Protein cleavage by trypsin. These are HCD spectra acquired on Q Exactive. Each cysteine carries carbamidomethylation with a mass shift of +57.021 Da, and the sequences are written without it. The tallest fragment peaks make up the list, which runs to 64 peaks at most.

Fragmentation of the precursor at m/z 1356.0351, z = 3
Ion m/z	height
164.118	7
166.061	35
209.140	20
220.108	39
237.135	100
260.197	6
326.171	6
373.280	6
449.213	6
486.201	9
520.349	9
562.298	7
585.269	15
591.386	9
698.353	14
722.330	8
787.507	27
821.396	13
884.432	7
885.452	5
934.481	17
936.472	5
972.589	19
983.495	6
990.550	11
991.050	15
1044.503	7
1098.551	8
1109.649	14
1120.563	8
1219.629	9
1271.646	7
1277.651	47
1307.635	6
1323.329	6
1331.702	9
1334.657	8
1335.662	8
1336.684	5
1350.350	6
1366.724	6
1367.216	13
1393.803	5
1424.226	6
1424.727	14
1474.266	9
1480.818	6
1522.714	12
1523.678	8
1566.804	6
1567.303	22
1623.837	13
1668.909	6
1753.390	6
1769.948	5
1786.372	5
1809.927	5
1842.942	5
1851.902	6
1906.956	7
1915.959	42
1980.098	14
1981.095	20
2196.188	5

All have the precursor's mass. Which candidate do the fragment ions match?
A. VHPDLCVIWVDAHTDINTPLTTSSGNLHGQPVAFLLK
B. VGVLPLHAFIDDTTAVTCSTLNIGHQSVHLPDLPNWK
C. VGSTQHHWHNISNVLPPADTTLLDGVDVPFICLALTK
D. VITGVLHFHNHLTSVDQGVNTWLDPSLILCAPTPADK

Answer: A
The counts of b and y ions that match are 25 for A, 3 for B, 1 for C and 0 for D.

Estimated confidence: 99%
Marked peaks:
b2	237.135
y7	787.507
y19 M+1	1981.095
a2	209.140
y9	972.589
b8	934.481
y19^2 M+1	991.050
internal PDLCV	585.269
y19	1980.098
y10	1109.649
internal PDLCVI	698.353
y27^2 M+1	1424.727
b7	821.396
y26^2 M+1	1367.216
y19^2	990.550
y5	591.386
y4	520.349
b10	1219.629
internal PDLC	486.201
b11 M+1	1335.662
b11	1334.657
b6	722.330
b9	1120.563
b5	562.298
y35-17^2	1906.956
p-17^3	1350.350
y16	1668.909
y3	373.280
y26^2	1366.724
y2	260.197
internal PDL	326.171
y14	1480.818
y29^2	1566.804
b4	449.213
y27^2	1424.226
y17	1769.948
y13	1393.803